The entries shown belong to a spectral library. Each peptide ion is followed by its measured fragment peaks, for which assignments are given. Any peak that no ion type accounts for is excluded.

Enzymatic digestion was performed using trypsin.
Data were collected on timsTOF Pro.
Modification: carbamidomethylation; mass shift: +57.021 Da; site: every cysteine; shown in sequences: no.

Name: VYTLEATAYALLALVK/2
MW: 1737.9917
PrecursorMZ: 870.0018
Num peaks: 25
263.138 8 b2
344.178 13 int(TLE)
346.176 51 b3-H2O
364.182 45 b3
430.298 9 y4
459.258 16 b4-H2O
477.264 10 b4
507.244 10 int(YTLE)
543.384 23 y5
578.315 11 a5
588.300 13 b5-H2O
606.305 8 b5
649.349 8 a6
656.464 16 y6
659.335 18 b6-H2O
677.349 8 b6
727.501 18 y7
760.377 16 b7-H2O
890.568 53 y8
961.601 53 y9
1062.649 100 y10
1133.684 73 y11
1262.733 68 y12
1458.850 15 y14-H2O
1476.856 16 y14
Confidence: 99%

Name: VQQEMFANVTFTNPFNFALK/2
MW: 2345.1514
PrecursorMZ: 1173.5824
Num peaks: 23
356.188 2 b3
478.301 5 y4
485.230 7 b4
592.341 3 y5
616.271 7 b5
746.311 3 b6-NH3
763.341 5 b6
834.373 10 b7
836.461 10 y7
948.416 4 b8
950.504 5 y8
1030.466 3 b9-NH3
1047.488 13 b9
1051.552 4 y9
1052.549 5 y9 isotope
1131.514 2 b10-NH3
1148.534 3 b10
1198.614 7 y10
1295.585 2 b11
1299.665 11 y11
1583.813 2 y14
2119.019 7 y18
2346.146 100 precursor
Confidence: 99%